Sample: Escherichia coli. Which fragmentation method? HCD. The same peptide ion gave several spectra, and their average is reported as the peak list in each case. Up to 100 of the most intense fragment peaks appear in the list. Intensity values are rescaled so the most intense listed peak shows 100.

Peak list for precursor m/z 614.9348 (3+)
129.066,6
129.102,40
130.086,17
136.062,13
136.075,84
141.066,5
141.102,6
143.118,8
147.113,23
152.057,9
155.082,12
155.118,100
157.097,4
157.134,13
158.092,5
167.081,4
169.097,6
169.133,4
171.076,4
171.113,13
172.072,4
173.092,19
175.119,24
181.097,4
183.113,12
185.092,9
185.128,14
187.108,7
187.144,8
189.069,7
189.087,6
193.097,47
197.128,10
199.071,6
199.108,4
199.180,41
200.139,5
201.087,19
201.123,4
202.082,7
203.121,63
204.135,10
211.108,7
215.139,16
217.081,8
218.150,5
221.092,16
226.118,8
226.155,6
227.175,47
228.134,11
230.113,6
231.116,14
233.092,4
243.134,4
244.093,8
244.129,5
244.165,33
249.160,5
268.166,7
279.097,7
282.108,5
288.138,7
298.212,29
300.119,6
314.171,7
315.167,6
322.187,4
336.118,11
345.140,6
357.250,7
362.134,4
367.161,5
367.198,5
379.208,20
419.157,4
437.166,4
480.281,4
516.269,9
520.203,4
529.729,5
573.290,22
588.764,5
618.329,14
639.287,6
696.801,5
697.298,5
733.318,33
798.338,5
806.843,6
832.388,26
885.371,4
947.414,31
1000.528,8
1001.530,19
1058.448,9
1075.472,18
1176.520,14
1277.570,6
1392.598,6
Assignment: VMGYDTTQDVC[Carbamidomethyl]GHGFR (confidence 0.99)
PTMs: carbamidomethylation on C11 | Calculated mass: 1841.7825 Da | Share of listed intensity explained: 35% | Order not shown by the fragments: V1-M2
Explained peaks:
136.075 → imm Y
158.092 → y1-NH3
175.119 → y1
203.121 → a2
231.116 → b2
288.138 → b3
322.187 → y2
336.118 → internal GYD
345.140 → internal TQD
367.161 → y6²⁺
379.208 → y3
437.166 → internal GYDT
516.269 → y4
529.729 → y9-NH3²⁺
573.290 → y5
588.764 → y10²⁺
639.287 → y11²⁺
696.801 → y12²⁺
697.298 → y12²⁺ iso1
733.318 → y6
806.843 → y14²⁺
832.388 → y7
947.414 → y8
1058.448 → y9-NH3
1075.472 → y9
1176.520 → y10
1277.570 → y11
1392.598 → y12